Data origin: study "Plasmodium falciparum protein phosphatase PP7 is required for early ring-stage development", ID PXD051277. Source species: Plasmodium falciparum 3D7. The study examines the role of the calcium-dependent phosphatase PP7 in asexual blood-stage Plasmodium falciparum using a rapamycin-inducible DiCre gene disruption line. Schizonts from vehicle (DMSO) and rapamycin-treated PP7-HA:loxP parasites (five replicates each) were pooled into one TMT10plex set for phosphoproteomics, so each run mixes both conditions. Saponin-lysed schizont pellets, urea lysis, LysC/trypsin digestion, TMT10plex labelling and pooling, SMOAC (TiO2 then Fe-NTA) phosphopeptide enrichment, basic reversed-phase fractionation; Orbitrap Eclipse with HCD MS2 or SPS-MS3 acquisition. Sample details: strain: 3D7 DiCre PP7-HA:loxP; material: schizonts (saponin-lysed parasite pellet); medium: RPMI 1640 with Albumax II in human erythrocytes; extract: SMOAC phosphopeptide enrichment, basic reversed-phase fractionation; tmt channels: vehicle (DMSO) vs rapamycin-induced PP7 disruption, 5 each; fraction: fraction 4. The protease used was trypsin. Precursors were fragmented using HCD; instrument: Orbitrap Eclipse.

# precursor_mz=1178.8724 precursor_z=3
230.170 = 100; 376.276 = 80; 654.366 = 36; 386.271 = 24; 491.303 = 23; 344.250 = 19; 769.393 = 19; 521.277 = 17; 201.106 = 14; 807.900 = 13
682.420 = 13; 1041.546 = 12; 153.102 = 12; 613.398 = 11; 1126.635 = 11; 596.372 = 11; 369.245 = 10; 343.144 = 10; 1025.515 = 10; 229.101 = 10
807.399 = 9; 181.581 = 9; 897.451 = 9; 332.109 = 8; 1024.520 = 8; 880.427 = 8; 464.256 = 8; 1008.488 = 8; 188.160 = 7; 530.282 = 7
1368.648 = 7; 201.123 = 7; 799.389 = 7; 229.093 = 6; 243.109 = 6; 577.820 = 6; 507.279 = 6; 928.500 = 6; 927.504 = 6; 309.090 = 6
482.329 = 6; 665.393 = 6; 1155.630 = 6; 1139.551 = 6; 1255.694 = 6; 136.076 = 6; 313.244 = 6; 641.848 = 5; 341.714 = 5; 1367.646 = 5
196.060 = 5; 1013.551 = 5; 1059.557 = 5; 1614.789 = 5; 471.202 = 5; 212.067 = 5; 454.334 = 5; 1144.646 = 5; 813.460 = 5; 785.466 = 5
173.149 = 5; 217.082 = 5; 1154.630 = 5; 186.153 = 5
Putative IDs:
1. [TMT6plex]-RINS[Phospho]MNNLQSEDLNNDPMNQQDYDK[TMT6plex] - high, 99%
PTMs: a TMT 6/10/11-plex tag on the N-terminus, phosphorylation on S4 and a TMT 6/10/11-plex tag on K25
Monoisotopic mass: 3533.5958 Da
Mass error: -0.1 ppm
Source protein: J domain-containing protein (PF3D7_1142100, Q8IHU4)
Position in protein: 569-593
Protein's organism: Plasmodium falciparum
Precursor neutral mass: 3533.595 Da
Interpreted peaks: immonium Y = 136.076 | int(PM-CO) = 201.106 | int(SE) = 217.082 | int(NN) = 229.093 | int(PM) = 229.101 | cleaved tag = 230.170 | int(NQ) = 243.109 | int(SED) = 332.109 | b4-H3PO4++ = 341.714 | int(PMN) = 343.144 | y1 = 376.276 | b1 = 386.271 | b6-H3PO4++ = 464.256 | int(PMNQ) = 471.202 | b2-NH3 = 482.329 | y2 = 491.303 | b7-H3PO4++ = 521.277 | b8-H3PO4++ = 577.820 | b3-NH3 = 596.372 | b3 = 613.398 | b9-H3PO4++ = 641.848 | y3 = 654.366 | b4-H3PO4 = 682.420 | y4 = 769.393 | b12-H3PO4++ = 807.399 | b12-H3PO4++ isotope = 807.900 | b5-H3PO4 = 813.460 | y5-NH3 = 880.427 | y5 = 897.451 | b6-H3PO4 = 927.504 | b6-H3PO4 isotope = 928.500 | y6-NH3 = 1008.488 | y6 = 1025.515 | b7-H3PO4 = 1041.546 | y7 = 1139.551 | b8-H3PO4 = 1154.630 | b8-H3PO4 isotope = 1155.630 | y9 = 1367.646 | y9 isotope = 1368.648